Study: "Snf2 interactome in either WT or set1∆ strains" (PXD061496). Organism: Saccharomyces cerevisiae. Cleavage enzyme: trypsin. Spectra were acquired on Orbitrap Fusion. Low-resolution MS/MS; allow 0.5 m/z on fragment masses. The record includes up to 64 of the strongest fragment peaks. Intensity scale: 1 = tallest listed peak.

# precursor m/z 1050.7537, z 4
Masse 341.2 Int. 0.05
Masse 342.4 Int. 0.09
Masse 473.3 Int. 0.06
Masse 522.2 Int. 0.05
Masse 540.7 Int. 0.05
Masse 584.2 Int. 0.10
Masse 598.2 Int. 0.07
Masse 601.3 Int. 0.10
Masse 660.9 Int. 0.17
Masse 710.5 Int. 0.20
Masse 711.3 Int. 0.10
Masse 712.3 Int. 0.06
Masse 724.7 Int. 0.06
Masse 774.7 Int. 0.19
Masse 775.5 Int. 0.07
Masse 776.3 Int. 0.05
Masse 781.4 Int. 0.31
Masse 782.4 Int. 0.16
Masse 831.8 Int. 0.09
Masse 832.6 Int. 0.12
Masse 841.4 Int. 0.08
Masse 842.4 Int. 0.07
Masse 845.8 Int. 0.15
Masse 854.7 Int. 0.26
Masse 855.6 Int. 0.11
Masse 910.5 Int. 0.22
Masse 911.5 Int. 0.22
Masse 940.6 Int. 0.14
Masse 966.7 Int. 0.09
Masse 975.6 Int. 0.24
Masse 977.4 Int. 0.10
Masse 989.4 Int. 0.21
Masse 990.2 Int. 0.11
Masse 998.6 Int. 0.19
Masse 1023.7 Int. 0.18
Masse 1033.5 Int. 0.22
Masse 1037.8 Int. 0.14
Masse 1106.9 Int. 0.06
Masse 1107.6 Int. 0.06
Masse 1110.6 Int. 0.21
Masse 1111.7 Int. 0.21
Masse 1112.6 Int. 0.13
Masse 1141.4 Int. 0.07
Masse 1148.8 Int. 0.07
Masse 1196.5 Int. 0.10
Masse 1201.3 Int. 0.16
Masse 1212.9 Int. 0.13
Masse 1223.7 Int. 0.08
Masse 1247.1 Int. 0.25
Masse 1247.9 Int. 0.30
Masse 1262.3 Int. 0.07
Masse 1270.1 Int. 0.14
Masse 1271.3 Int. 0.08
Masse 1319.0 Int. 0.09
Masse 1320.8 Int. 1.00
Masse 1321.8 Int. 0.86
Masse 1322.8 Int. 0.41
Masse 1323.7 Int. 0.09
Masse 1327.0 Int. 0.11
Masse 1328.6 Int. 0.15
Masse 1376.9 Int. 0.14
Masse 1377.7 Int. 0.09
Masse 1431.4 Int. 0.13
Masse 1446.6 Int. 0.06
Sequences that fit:
  NPFNKPNIETGENHN(deam)GQSISNEN(deam)DVKPISIEAPQFYR (0.25)
  NPFNKPNIETGENHN(deam)GQSISN(deam)ENDVKPISIEAPQFYR (0.15)
  NPFNKPNIETGENHN(deam)GQ(deam)SISNENDVKPISIEAPQFYR (0.10)
  NPFNKPN(deam)IETGENHN(deam)GQSISNENDVKPISIEAPQFYR (0.05)
Precursor neutral mass: 4198.986 Da
Peak labels (top candidate): {"y5": 710.5, "y6 +A": 781.4, "y7 +E": 910.5, "y8 +I": 1023.7, "y9 +S": 1110.6, "y10 +I": 1223.7, "y11 +P": 1320.8, "y13^2+ +VK": 774.7, "y22^2+": 1247.1, "b4": 473.3, "b5 +K": 601.3, "b15^2+": 854.7, "b25^2+": 1376.9, "b3-18": 341.2, "y11^2+ or b18^3+": 660.9, "y22^3+ or y14^2+": 831.8, "y5 isotope": 711.3, "y6 isotope": 782.4, "y11 isotope": 1321.8}